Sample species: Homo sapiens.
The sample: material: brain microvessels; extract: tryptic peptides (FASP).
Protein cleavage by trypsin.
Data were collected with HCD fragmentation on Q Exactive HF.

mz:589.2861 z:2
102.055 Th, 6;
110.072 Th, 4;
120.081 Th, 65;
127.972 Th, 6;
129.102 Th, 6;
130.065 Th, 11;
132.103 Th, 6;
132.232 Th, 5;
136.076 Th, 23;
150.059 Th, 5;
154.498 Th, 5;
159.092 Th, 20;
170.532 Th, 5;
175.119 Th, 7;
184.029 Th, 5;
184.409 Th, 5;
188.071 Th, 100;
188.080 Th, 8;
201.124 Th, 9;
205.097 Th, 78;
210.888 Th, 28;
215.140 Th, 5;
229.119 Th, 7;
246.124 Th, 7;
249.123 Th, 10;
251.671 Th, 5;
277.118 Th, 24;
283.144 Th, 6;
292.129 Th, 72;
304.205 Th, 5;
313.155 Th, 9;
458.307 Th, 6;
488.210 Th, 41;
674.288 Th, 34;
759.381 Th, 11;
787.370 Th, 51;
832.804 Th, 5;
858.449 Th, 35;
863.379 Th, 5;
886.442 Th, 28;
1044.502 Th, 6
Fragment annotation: 205.097 is y1, 292.129 is y2, 488.210 is b4, 674.288 is b5, 787.370 is b6, 886.442 is b7, 759.381 is a6, 858.449 is a7, 159.092 is immonium W
Peptide: TRDDWLVSW
How sure: 0.99
Modified residues: none; Chemical formula: C54H76N14O16; Theoretical neutral mass: 1176.5564 Da; Bond coverage: 5 of 8; Source protein: DNA-dependent protein kinase catalytic subunit (PRKDC, P78527); Protein positions: 3268-3276; Order taken from the database: T1-D4